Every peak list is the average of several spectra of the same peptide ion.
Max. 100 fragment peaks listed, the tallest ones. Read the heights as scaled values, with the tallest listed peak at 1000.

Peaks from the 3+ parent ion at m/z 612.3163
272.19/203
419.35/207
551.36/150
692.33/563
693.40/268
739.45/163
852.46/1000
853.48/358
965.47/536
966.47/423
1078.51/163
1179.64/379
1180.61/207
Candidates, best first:
#1 GMLTGPVTILC(cam)WSFPR - 90%
Theoretical neutral mass: 1833.9270 Da | Explained intensity: 88% | Bonds covered: 7 of 15 | Taxon: Escherichia coli
Fragment ions: y6 852.46 | y5 692.33 | y7 965.47 | y9 1179.64 | y6 13C 853.48 | y5 13C 693.40 | y9 13C 1180.61 | y3 419.35 | y2 272.19 | y8 1078.51 | b8-18 739.45

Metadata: The material is from Escherichia coli. Fragmentation = HCD. Fragments were measured at unit resolution, so match them within 0.5 m/z.